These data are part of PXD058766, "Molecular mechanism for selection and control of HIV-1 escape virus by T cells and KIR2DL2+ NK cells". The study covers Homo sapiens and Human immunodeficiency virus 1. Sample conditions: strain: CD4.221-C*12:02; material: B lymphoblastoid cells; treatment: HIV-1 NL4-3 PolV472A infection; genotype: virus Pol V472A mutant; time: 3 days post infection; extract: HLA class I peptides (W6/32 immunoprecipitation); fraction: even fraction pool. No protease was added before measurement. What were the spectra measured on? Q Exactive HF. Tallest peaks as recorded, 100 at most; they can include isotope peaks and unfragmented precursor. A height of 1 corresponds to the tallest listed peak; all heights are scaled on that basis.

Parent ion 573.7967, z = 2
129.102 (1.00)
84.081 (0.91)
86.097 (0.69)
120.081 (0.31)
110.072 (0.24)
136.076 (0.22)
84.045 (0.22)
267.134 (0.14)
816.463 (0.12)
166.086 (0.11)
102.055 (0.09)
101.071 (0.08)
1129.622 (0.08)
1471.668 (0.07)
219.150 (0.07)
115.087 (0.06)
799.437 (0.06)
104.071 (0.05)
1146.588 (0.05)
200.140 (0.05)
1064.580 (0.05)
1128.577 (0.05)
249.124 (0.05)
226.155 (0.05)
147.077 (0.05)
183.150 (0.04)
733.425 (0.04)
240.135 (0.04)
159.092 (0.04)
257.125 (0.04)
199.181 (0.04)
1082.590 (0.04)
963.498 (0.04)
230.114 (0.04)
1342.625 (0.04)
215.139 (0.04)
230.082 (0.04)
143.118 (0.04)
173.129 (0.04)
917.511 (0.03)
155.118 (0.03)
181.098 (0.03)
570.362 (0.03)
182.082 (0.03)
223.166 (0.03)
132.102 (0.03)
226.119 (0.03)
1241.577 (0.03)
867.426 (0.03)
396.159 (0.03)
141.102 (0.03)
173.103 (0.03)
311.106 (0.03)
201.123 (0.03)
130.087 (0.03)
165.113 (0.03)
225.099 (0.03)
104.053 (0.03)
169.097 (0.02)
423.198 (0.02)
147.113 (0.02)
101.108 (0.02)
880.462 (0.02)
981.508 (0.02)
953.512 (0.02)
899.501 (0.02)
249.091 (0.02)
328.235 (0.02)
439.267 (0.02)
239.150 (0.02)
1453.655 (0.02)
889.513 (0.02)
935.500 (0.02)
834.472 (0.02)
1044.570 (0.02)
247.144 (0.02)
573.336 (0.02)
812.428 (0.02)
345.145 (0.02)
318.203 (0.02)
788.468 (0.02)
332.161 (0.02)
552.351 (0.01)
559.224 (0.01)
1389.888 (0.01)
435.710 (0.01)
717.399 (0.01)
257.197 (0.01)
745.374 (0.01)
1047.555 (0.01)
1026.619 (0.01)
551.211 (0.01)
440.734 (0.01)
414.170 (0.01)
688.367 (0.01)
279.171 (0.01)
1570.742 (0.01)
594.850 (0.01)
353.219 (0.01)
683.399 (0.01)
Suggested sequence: KAKEIYM[Oxidation]TF
ID confidence: almost certain, 99%
Modified residues: oxidation on M7
Formula: C53H83N11O15S
Theoretical neutral mass: 1145.5791 Da
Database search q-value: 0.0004
Protein's organism: Homo sapiens
Observed mass: 1145.579 Da
Matched peaks:
  84.045 immonium E-H2O
  84.081 immonium K-NH3
  86.097 immonium L/I
  101.108 a1
  102.055 immonium E
  104.053 immonium M
  120.081 immonium F
  136.076 immonium Y
  166.086 y1
  200.140 b2
  249.124 y2-H2O
  267.134 y2
  328.235 b3
  396.159 y3-H2O
  414.170 y3
  439.267 b4-H2O
  440.734 b7(2+)
  552.351 b5-H2O
  559.224 y4-H2O
  570.362 b5
  733.425 b6
  816.463 b7-CH4SO
  880.462 b7
  917.511 b8-CH4SO
  953.512 a8
  963.498 b8-H2O
  981.508 b8
  1146.588 precursor